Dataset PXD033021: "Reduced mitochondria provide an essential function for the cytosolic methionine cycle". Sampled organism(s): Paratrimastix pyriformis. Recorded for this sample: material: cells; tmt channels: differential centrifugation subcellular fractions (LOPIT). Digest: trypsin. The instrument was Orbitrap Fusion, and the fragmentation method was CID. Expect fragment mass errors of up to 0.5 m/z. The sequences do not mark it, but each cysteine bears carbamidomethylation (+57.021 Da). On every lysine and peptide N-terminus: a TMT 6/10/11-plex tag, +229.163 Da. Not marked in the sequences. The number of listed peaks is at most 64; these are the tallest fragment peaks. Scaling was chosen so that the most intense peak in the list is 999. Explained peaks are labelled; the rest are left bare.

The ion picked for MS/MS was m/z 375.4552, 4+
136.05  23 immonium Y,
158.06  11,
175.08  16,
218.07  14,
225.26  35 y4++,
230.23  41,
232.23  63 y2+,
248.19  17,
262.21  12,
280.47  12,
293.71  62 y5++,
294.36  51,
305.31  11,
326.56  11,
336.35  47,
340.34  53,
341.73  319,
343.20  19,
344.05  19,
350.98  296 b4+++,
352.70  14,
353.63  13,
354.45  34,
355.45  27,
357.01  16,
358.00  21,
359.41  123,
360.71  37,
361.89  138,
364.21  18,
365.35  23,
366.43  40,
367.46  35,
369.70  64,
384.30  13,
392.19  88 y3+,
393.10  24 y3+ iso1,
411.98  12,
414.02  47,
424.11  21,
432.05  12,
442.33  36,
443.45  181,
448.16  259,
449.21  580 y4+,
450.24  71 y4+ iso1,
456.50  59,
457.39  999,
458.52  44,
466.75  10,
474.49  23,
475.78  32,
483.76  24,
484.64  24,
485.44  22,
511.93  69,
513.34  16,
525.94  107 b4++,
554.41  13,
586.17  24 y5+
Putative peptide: KYYHGCGR
Chance of being right: 99%
Could also be: none close
PTMs: only the fixed ones; Theoretical neutral mass: 1497.7916 Da; Error: +0.0 ppm; Explained intensity: 30%; Taxon: Paratrimastix pyriformis; Measured neutral mass: 1497.792 Da